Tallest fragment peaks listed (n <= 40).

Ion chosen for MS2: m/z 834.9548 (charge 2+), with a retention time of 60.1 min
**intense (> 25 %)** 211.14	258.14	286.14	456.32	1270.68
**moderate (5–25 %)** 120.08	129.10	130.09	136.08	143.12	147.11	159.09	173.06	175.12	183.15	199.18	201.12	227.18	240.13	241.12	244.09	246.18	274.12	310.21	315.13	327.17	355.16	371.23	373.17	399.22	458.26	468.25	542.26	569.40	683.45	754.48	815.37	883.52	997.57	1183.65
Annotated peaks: 147.11 (y1 +K), 246.18 (y2 +V), 456.32 (y4 +PL), 569.40 (y5 +L), 683.45 (y6 +N), 754.48 (y7 +A), 883.52 (y8 +E), 997.57 (y9 +N), 1183.65 (y10 +W), 1270.68 (y11 +S), 173.06 (b2 +N(+0.98)G), 286.14 (b3 +L), 399.22 (b4 +I), 129.10 (y1-H2O), 130.09 (y1-NH3), 468.25 (b5-H2O), 258.14 (a3), 371.23 (a4), 183.15 (internal LP-CO), 199.18 (internal LI-CO), 201.12 (internal IS), 211.14 (internal LP), 227.18 (internal LI), 244.09 (internal NE), 274.12 (internal SW), 310.21 (internal PLV), 315.13 (internal NEA), 159.09 (imm(W))
Proposed peptide: N(+0.98)GLISWNEANLPLVK
Match confidence: confident, 98%
Also possible: none found
Formula: C76H121N19O23; Calculated mass: 1667.8883 Da; Mass error: +4.1 ppm; Intensity explained: 84%; Bond coverage: 12 of 14; Order taken from the database: N1-G2, P12-L13

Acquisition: Source species: Aliivibrio salmonicida LFI1238. Experimental condition: strain: LFI1238; medium: minimal medium with 1% beta-chitin as sole carbon source; time: mid-exponential phase. Peptides were produced with trypsin as the protease. Peptides were fragmented with HCD and the spectra were recorded on Q Exactive.